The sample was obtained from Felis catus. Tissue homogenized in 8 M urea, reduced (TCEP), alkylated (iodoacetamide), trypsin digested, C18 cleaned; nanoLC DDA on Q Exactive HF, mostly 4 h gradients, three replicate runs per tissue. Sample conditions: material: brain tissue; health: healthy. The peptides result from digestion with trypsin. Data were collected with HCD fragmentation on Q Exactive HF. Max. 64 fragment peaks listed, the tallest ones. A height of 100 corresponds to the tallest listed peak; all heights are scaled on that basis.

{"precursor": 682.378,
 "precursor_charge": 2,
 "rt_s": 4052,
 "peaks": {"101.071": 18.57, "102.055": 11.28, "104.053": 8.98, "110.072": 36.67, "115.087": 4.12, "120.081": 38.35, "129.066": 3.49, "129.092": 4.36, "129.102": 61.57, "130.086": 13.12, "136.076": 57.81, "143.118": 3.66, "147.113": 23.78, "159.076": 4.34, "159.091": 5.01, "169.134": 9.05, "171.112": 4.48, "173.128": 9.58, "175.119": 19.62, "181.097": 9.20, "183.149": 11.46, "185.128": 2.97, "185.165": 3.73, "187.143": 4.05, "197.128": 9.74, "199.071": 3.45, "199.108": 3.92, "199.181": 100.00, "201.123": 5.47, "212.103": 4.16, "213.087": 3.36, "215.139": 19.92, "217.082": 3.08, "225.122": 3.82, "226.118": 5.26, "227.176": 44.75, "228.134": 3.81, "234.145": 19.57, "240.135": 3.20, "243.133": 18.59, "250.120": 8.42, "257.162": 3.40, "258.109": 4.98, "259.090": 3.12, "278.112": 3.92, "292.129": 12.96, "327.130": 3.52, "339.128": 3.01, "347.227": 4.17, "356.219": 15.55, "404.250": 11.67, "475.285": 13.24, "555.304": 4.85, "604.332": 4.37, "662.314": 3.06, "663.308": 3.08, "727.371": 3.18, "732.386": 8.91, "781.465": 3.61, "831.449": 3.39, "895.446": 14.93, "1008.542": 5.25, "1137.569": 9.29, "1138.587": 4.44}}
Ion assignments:
147.113: y1
234.145: y2
347.227: y3
404.250: y4
475.285: y5
604.332: y6
732.386: y7
895.446: y8
1008.542: y9
1137.569: y10
227.176: b2
356.219: b3
129.102: y1-H2O
130.086: y1-NH3
199.181: a2
129.066: int AG
143.118: int GI-CO
171.112: int GI
173.128: int IS-CO
201.123: int IS
215.139: int IE-CO
225.122: int IE-H2O
243.133: int IE
258.109: int QE
292.129: int YQ
101.071: immonium Q
102.055: immonium E
136.076: immonium Y
Proposed peptide: LIELYQEAGISK
Probability: 0.99
Formula: C62H102N14O20 | Theoretical neutral mass: 1362.7395 Da | Observed mass: 1362.741 Da | Order not fixed by the main ion series: none